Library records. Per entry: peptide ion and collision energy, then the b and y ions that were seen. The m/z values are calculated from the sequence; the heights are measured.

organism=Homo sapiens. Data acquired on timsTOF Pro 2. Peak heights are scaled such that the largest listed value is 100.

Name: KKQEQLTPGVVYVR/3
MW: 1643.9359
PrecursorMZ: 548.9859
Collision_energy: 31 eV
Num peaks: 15
257.653 60 b4++
274.187 28 y2
385.256 46 b3
395.235 61 y7++
437.251 56 y3
536.319 59 y4
635.388 49 y5
642.357 92 b5
692.409 48 y6
755.441 48 b6
789.462 100 y7
856.489 51 b7
890.509 44 y8
1003.594 54 y9
1131.652 37 y10

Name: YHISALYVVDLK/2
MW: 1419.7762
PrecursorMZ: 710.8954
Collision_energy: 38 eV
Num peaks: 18
260.197 13 y2
301.130 100 b2
375.224 40 y3
414.214 90 b3
474.292 34 y4
501.246 56 b4
572.283 34 b5
573.361 35 y5
685.367 22 b6
736.424 49 y6
848.430 32 b7
849.508 24 y7
920.545 44 y8
947.499 29 b8
1007.577 48 y9
1046.567 24 b9
1120.661 42 y10
1161.594 24 b10

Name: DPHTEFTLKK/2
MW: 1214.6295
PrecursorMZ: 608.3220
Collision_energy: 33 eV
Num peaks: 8
350.146 100 b3
451.194 46 b4
489.340 59 y4
580.236 60 b5
636.408 81 y5
765.451 24 y6
866.498 79 y7
1003.557 44 y8

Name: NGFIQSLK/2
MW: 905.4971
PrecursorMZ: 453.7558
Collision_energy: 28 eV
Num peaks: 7
319.140 19 b3
347.229 20 y3
475.287 65 y4
588.372 100 y5
647.315 14 b6
735.440 43 y6
792.461 39 y7

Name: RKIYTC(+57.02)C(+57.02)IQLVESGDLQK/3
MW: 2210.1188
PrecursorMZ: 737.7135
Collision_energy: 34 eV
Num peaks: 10
398.287 43 b3
560.304 52 y5
612.305 100 b9++
662.398 48 b5
668.847 57 b10++
776.378 48 y7
875.447 51 y8
982.460 40 b7
988.531 61 y9
1116.589 19 y10

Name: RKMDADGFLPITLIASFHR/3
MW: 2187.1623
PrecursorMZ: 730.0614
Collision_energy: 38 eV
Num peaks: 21
416.244 25 b3
459.246 42 y3
472.769 100 y8++
517.758 35 b9++
546.278 31 y4
577.838 54 y10++
617.315 34 y5
729.892 26 b13++
730.399 29 y6
774.356 44 b7
843.484 23 y7
921.425 9 b8
944.531 30 y8
1007.533 25 b18++
1016.538 33 y18++
1034.509 46 b9
1057.615 20 y9
1154.668 26 y10
1244.646 21 b11
1267.752 17 y11
1458.777 14 b13

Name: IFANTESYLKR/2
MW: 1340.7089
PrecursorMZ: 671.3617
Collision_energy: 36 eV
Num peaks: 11
303.214 78 y2
332.197 8 b3
416.298 100 y3
579.361 68 y4
666.393 49 y5
676.330 74 b6
795.436 51 y6
896.484 76 y7
1010.527 59 y8
1081.564 44 y9
1228.632 50 y10

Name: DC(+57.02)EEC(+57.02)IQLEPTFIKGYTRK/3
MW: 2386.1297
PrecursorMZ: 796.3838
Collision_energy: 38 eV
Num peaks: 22
276.065 51 b2
376.724 58 y6++
405.107 93 b3
534.150 51 b4
557.324 100 y9++
605.851 63 y10++
670.372 76 y11++
694.181 80 b5
726.914 95 y12++
752.441 10 y6
790.943 86 y13++
807.265 51 b6
847.485 83 y14++
865.525 35 y7
927.501 62 y15++
935.323 60 b7
992.022 57 y16++
1048.407 33 b8
1056.543 51 y17++
1177.450 46 b9
1210.694 40 y10
1452.821 84 y12

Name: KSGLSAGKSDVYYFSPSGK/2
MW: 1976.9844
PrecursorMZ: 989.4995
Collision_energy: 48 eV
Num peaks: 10
388.219 97 y4
475.251 40 y5
622.320 100 y6
729.425 31 b8
785.383 82 y7
931.484 15 b10
948.446 29 y8
1193.616 43 b12
1503.748 71 b14
1590.780 62 b15

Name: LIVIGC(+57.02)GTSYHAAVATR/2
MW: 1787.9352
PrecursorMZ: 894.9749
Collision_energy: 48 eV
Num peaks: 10
227.175 78 b2
347.204 41 y3
439.328 56 b4
517.309 63 y5
588.346 81 y6
725.405 51 y7
975.501 20 y9
1076.548 8 y10
1293.600 61 y12
1350.622 100 y13

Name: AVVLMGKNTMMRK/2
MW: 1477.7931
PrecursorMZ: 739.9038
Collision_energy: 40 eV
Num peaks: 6
383.265 100 b4
908.480 35 y7
965.502 35 y8
1096.542 41 y9
1209.626 14 y10
1308.695 29 y11

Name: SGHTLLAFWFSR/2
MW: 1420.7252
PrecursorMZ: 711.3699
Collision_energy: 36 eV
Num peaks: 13
282.120 32 b3
383.167 41 b4
409.219 28 y3
496.251 100 b5
595.299 69 y4
609.336 37 b6
680.373 30 b7
742.367 35 y5
813.404 59 y6
827.441 58 b8
926.488 51 y7
1039.572 21 y8
1140.620 51 y9

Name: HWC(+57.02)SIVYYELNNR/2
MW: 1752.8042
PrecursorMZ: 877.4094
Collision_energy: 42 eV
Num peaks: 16
324.146 100 b2
484.176 47 b3
571.208 32 b4
645.331 44 y5
684.292 33 b5
783.361 30 b6
808.395 46 y6
946.424 47 b7
971.458 50 y7
1070.526 36 y8
1109.487 39 b8
1183.611 48 y9
1238.530 30 b9
1270.643 35 y10
1430.673 45 y11
1616.753 46 y12